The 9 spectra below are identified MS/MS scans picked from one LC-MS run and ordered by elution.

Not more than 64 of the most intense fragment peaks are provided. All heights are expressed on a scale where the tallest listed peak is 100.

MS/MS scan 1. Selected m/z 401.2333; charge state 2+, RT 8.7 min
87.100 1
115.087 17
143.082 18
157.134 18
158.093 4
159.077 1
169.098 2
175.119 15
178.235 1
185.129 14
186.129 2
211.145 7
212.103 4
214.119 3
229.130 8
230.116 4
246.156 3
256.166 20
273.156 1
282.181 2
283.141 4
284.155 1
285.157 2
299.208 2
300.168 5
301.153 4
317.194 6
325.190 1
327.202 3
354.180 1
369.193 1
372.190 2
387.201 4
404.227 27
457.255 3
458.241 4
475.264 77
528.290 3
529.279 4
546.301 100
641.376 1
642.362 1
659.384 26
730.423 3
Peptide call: AALAASAAR, probability 99%
Mods: none | Molecular formula: C33H60N12O11 | Calculated monoisotopic mass: 800.4505 Da | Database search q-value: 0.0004
Ion assignments:
y1	175.119
y2	246.156
y3	317.194
y4	404.227
y5	475.264
y6	546.301
y7	659.384
y8	730.423
b2	143.082
b3	256.166
b4	327.202
y1-NH3	158.093
y2-NH3	229.130
y3-NH3	300.168
y4-NH3	387.201
y5-H2O	457.255
y5-NH3	458.241
y6-H2O	528.290
y6-NH3	529.279
y7-H2O	641.376
y7-NH3	642.362
a2	115.087
a4	299.208
internal AL-CO	157.134
internal AS	159.077
internal AL	185.129
internal AAS-H2O	212.103
internal AAS	230.116
internal AASA	301.153

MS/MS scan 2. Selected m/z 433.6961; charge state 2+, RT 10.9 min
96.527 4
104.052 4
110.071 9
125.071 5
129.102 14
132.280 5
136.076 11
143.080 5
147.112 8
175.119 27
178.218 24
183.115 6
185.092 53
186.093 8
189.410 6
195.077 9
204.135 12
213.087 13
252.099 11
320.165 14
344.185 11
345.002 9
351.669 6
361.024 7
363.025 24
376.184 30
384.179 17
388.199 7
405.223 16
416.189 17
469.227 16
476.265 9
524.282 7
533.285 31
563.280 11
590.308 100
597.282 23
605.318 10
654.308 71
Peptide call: DPGGAM(ox)FR, probability 98%
Mods: oxidation on M6 | Molecular formula: C36H55N11O12S | Calculated monoisotopic mass: 865.3752 Da | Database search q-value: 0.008
Ion assignments:
y1	175.119
y3	469.227
y5	597.282
y6	654.308
y7++	376.184
b2	213.087
y3-CH4SO	405.223
y4-CH4SO	476.265
y5-CH4SO	533.285
y6-CH4SO	590.308
y7-CH4SO++	344.185
b2-H2O	195.077
b3-H2O	252.099
a2	185.092
imm. M	104.052
a2 iso1	186.093

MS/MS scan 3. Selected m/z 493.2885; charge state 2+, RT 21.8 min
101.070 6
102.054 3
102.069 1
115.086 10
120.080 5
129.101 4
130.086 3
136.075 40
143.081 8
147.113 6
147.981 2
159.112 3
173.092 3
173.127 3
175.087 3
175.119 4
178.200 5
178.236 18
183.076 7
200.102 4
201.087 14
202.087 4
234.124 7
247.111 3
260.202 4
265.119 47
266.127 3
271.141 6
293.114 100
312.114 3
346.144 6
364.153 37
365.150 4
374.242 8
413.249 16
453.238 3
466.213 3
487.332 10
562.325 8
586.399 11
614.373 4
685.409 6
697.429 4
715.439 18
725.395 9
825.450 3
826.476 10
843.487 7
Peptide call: AAQEVINLK, probability 99%
Mods: none | Molecular formula: C43H76N12O14 | Calculated monoisotopic mass: 984.5604 Da | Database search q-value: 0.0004
Ion assignments:
y1	147.113
y2	260.202
y3	374.242
y4	487.332
y5	586.399
y6	715.439
y7	843.487
b2	143.081
b3	271.141
y1-H2O	129.101
y1-NH3	130.086
y6-H2O	697.429
y7-NH3	826.476
y7-H2O++	413.249
a2	115.086
imm. Q	101.070
imm. E	102.054

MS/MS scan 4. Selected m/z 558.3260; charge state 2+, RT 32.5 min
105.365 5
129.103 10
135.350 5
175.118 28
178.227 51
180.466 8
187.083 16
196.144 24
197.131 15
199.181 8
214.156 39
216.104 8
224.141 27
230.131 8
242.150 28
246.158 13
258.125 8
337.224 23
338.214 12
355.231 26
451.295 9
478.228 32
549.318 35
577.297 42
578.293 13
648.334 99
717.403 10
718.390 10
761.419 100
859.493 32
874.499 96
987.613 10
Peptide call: QLIIAVTSDR, probability 99%
Mods: none | Molecular formula: C48H86N14O16 | Calculated monoisotopic mass: 1114.6346 Da | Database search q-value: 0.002
Ion assignments:
y1	175.118
y4	478.228
y5	577.297
y6	648.334
y7	761.419
y8	874.499
b2	242.150
b3	355.231
b2-H2O	224.141
b3-H2O	337.224
b4-NH3	451.295
a2	214.156
precursor-H2O++	549.318

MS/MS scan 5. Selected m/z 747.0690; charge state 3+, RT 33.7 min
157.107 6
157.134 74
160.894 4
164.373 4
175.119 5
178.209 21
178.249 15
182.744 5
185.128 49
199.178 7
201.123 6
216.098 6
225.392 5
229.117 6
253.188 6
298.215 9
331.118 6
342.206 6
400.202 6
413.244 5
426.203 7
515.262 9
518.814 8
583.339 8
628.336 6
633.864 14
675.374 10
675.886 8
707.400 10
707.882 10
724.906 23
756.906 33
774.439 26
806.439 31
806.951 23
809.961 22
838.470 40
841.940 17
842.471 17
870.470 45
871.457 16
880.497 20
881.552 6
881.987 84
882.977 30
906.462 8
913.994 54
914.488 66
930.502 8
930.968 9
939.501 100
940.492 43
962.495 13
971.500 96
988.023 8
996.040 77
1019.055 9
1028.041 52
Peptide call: ALLDSGAVVM(ox)TERPVQPLNGR, probability 99%
Mods: oxidation on M10 | Molecular formula: C95H163N29O31S | Calculated monoisotopic mass: 2238.1791 Da | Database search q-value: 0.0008
Ion assignments:
y1	175.119
y8	880.497
y9++	518.814
y10++	583.339
y11++	633.864
y13++	756.906
y14++	806.439
y15++	841.940
y16++	870.470
y17++	913.994
y18++	971.500
y19++	1028.041
b2	185.128
b3	298.215
b4	413.244
b7	628.336
y13-CH4SO++	724.906
y14-CH4SO++	774.439
y15-CH4SO++	809.961
y16-CH4SO++	838.470
y17-CH4SO++	881.987
y18-CH4SO++	939.501
y18-H2O++	962.495
y19-H2O++	1019.055
b19-NH3++	996.040
a2	157.134
internal SGA	216.098
internal LLD	342.206
y17++ iso1	914.488

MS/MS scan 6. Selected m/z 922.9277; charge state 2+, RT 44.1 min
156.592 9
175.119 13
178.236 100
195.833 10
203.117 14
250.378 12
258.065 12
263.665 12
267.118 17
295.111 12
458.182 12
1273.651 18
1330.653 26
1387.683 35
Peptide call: M(ox)FYGGPSEAVMHAIYR, probability 90%
Mods: oxidation on M1 | Molecular formula: C83H121N21O23S2 | Calculated monoisotopic mass: 1843.8386 Da | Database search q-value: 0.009
Ion assignments:
y1	175.119
y11	1273.651
y12	1330.653
y13	1387.683
b2	295.111
b3	458.182
a2	267.118

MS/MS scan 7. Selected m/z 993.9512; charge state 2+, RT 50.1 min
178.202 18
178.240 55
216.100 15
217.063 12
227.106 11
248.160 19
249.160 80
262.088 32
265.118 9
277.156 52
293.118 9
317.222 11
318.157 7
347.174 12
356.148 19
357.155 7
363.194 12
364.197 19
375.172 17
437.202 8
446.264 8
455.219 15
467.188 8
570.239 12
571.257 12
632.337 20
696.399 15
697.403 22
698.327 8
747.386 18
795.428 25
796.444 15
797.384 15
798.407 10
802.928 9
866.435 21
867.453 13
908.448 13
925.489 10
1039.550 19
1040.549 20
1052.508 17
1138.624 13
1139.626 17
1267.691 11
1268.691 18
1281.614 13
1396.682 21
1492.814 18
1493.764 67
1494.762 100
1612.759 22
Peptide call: M(ox)NIDTDTQWAYWEGIK, probability 99%
Mods: oxidation on M1 | Molecular formula: C89H127N21O29S | Calculated monoisotopic mass: 1985.8829 Da | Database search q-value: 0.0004
Ion assignments:
y3	317.222
y4	446.264
y5	632.337
y7	866.435
y8	1052.508
y10	1281.614
y11	1396.682
y13	1612.759
b2	262.088
b3	375.172
b3-H2O	357.155
a3	347.174

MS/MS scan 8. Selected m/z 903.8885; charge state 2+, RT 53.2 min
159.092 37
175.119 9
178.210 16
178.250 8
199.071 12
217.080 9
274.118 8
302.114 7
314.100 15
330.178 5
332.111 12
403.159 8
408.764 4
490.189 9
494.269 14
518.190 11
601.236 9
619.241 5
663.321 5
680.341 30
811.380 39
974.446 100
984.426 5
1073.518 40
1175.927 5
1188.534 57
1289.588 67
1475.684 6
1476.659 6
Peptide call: DTDWTDVYMGEFATR, probability 99%
Mods: none | Molecular formula: C79H111N19O28S | Calculated monoisotopic mass: 1805.7567 Da | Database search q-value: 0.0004
Ion assignments:
y1	175.119
y4	494.269
y6	680.341
y7	811.380
y8	974.446
y9	1073.518
y10	1188.534
y11	1289.588
y12	1475.684
b2	217.080
b3	332.111
b4	518.190
b5	619.241
y3-NH3	330.178
y6-NH3	663.321
b2-H2O	199.071
b3-H2O	314.100
b5-H2O	601.236
internal DW-CO	274.118
internal DW	302.114
imm. W	159.092

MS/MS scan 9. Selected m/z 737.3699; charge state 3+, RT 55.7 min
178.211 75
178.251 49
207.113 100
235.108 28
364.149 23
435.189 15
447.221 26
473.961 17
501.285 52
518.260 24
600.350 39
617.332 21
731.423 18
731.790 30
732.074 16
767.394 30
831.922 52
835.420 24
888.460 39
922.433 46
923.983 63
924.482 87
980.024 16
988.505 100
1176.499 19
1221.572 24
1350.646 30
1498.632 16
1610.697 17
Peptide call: SFEALESWRDEFLVSAAPR, probability 90%
Mods: none | Molecular formula: C100H148N26O31 | Calculated monoisotopic mass: 2209.0804 Da | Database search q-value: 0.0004
Ion assignments:
y5	501.285
y6	600.350
y13++	767.394
y14++	831.922
y15++	888.460
y16++	923.983
y17++	988.505
b2	235.108
b3	364.149
b4	435.189
b10	1221.572
a2	207.113
y16++ iso1	924.482
Probably mixed in: GEFLSNTQLDALSSMVAEGNK (3+), giving y4 447.221, y5 518.260, y6 617.332, y9 922.433

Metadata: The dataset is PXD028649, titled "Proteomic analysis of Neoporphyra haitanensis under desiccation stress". Taxon: Pyropia haitanensis. Conditions of this sample: material: thalli; treatment: hydrated (control). The proteins underwent trypsin digestion. Note that the data were acquired on Orbitrap Fusion Lumos with HCD fragmentation.